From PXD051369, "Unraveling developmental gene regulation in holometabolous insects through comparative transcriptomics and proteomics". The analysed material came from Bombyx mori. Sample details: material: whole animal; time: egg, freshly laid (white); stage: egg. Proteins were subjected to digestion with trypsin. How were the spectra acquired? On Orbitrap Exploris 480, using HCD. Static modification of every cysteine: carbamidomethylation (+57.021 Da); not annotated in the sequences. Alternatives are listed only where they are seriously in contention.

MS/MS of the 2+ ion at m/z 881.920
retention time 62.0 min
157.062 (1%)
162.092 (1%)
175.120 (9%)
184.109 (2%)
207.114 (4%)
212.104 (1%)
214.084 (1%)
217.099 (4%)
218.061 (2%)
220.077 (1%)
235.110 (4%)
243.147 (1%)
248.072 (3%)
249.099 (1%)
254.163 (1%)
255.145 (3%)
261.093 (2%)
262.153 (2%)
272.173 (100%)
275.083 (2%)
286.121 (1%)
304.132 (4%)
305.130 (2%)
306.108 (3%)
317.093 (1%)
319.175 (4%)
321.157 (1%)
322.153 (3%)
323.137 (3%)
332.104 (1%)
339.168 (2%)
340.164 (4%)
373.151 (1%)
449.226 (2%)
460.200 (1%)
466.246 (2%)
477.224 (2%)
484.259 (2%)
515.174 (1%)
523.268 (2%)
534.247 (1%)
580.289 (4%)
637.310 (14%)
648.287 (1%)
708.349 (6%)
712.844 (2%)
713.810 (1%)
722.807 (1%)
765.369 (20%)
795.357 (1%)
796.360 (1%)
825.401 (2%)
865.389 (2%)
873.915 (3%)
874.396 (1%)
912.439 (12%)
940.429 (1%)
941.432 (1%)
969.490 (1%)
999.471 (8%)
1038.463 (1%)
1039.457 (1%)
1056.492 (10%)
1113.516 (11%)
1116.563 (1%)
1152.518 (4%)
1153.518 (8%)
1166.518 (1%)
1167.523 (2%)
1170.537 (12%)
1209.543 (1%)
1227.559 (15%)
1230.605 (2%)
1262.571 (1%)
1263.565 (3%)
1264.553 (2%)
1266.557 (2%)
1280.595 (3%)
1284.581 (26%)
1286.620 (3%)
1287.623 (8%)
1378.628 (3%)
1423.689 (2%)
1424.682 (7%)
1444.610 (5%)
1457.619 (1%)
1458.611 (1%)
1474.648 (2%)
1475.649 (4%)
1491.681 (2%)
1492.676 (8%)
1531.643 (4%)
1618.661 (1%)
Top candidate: NPQHGNFNEQLPDPR - 0.99
Mods: none; Molecular formula: C75H111N25O25; Matched intensity: 35%; Bond coverage: 11 of 14; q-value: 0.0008; Observed mass: 1761.825 Da
Assignments:
mz,ion
175.12,y1
184.11,a2
212.10,b2
254.16,y2-H2O
255.15,y2-NH3
272.17,y2
322.15,b3-H2O
323.14,b3-NH3
340.16,b3
449.23,a4
460.20,b4-NH3
466.25,y4-H2O
477.22,b4
484.26,y4
534.25,b5
648.29,b6
795.36,b7
1038.46,b9
1166.52,b10
1262.57,b11-NH3
1286.62,y11
1423.69,y12
1474.65,b13-NH3
1491.68,b13